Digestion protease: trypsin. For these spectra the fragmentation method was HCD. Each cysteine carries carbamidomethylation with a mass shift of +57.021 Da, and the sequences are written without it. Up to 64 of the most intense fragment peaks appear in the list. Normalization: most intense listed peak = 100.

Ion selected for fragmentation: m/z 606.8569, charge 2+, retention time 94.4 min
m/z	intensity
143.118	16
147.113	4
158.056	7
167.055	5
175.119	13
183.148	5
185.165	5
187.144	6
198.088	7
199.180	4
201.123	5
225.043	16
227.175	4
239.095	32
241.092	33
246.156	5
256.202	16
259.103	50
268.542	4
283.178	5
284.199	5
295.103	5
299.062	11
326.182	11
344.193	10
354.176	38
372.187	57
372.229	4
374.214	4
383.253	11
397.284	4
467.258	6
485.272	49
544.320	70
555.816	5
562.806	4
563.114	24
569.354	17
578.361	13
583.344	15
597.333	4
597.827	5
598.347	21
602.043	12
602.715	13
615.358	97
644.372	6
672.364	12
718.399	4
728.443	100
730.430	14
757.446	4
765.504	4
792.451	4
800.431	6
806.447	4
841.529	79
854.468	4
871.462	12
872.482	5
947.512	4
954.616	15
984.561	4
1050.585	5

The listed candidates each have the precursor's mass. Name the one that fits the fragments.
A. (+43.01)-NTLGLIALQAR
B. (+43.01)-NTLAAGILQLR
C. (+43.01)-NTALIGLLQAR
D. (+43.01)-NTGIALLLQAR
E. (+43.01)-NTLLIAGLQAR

(+43.01)-NTLLIAGLQAR, candidate E. The b and y ions that match come to 8 for A, 6 for B, 6 for C, 6 for D and 12 for E.

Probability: 0.99
Peak labels:
ion	m/z
b1	158.056
y1	175.119
internal-LL-CO	199.180
internal-LL	227.175
b2-H2O	241.092
y2	246.156
b2	259.103
a3	344.193
b3-H2O	354.176
b3	372.187
y3	374.214
b4-H2O	467.258
b4	485.272
y5	544.320
y6	615.358
y7	728.443
y8	841.529
y9	954.616